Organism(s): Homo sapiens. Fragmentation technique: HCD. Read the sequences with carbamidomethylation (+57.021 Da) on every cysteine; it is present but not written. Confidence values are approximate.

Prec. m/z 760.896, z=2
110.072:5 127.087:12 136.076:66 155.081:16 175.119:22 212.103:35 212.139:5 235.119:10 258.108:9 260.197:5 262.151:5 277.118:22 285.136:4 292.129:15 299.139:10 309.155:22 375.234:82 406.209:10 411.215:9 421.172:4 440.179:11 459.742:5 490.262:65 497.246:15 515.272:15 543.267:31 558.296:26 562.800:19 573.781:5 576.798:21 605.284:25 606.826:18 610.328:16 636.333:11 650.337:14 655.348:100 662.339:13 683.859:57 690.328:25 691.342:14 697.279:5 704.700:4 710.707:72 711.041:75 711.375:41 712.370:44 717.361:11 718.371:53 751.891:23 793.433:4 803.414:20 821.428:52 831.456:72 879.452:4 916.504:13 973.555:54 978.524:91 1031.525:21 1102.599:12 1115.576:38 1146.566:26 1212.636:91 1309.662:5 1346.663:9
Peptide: PGGPPHFILDDISR 99%
Calculated mass: 1519.7783 Da; Explained intensity: 64%; Bonds covered: 13 of 13
Matched peaks: Imm-H = 110.072, a2 = 127.087, b2 = 155.081, y1 = 175.119, b3 = 212.103, internal PH = 235.119, y2 = 262.151, internal HF = 285.136, b4 = 309.155, y3 = 375.234, b5 = 406.209, y4 = 490.262, a6 = 515.272, b6 = 543.267, y9 2+ = 558.296, b11 2+ = 573.781, y5 = 605.284, y10 2+ = 606.826, y11 2+ = 655.348, a7 = 662.339, y12 2+ = 683.859, b7 = 690.328, y13 2+ = 712.370, y6 = 718.371, prec-H2O 2+ = 751.891, b8 = 803.414, y7 = 831.456, b9 = 916.504, y8 = 978.524, b10 = 1031.525, y9 = 1115.576, b11 = 1146.566, y10 = 1212.636, b13 = 1346.663